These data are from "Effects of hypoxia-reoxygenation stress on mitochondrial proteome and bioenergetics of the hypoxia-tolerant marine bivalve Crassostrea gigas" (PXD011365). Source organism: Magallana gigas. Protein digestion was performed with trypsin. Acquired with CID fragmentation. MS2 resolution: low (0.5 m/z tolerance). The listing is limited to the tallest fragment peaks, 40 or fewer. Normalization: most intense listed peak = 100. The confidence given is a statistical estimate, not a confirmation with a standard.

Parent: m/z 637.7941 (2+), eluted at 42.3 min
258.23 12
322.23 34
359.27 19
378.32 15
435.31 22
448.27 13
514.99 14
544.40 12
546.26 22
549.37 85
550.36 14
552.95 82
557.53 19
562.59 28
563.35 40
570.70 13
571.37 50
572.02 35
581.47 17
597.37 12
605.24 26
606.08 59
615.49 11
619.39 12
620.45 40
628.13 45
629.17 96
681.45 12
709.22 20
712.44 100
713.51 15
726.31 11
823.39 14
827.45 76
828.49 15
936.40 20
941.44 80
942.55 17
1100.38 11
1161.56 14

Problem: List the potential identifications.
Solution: LGYNDYNIM(ox)R
Posterior probability: 0.99
Not ruled out: n/a

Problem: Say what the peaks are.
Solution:
y2	322.23
y3	435.31
y4	549.37
y5	712.44
y6	827.45
y7	941.44
y8 2+	552.95
y9	1161.56
y9 2+	581.47
b4	448.27
b5	563.35
b6	726.31
b5-NH3	546.26
b7-NH3	823.39
b8-NH3	936.40
precursor-H2O 2+	629.17
y4 13C	550.36
y5 13C	713.51
y6 13C	828.49
y7 13C	942.55

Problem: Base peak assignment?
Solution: The ion y5 gives the peak at m/z 712.44; it corresponds to the last 5 residues (YNIMR), charge 1+.